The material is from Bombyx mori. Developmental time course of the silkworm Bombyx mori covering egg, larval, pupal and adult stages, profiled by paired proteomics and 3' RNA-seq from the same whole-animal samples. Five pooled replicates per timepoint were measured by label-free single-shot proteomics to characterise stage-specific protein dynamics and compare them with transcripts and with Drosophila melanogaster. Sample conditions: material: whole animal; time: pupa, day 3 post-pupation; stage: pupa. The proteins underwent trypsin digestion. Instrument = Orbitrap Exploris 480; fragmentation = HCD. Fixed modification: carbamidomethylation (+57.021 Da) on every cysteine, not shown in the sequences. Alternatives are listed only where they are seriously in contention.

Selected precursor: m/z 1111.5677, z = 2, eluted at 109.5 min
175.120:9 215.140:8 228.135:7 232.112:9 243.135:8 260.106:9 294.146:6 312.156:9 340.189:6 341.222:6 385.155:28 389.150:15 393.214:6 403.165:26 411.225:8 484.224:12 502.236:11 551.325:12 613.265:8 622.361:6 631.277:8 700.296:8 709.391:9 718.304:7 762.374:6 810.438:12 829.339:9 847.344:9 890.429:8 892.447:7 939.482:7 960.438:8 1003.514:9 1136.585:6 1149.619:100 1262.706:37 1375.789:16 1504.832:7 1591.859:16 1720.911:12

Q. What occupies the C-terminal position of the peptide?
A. K, lysine.

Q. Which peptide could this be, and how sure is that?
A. ELCVESEILPLETSAYQLK, probability 99%

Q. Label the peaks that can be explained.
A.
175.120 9 ?
215.140 8 a2
228.135 7 ?
232.112 9 internal CV-28
243.135 8 b2
260.106 9 internal CV
294.146 6 ?
312.156 9 ?
340.189 6 internal PLE
341.222 6 ?
385.155 28 b3-18
389.150 15 internal CVE
393.214 6 ?
403.165 26 b3
411.225 8 ?
484.224 12 b4-18
502.236 11 b4
551.325 12 y4
613.265 8 b5-18
622.361 6 y5
631.277 8 b5
700.296 8 b6-18
709.391 9 y6
718.304 7 b6
762.374 6 ?
810.438 12 y7
829.339 9 b7-18
847.344 9 b7
890.429 8 ?
892.447 7 ?
939.482 7 y8
960.438 8 b8
1003.514 9 ?
1136.585 6 ?
1149.619 100 y10
1262.706 37 y11
1375.789 16 y12
1504.832 7 y13
1591.859 16 y14
1720.911 12 y15

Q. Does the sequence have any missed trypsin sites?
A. Count: 0.

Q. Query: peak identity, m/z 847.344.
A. m/z 847.344 is b7: the first 7 residues (ELCVESE), charge 1+.

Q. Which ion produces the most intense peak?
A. m/z 1149.619 is assigned as y10, that is, the last 10 residues (PLETSAYQLK), charge 1+.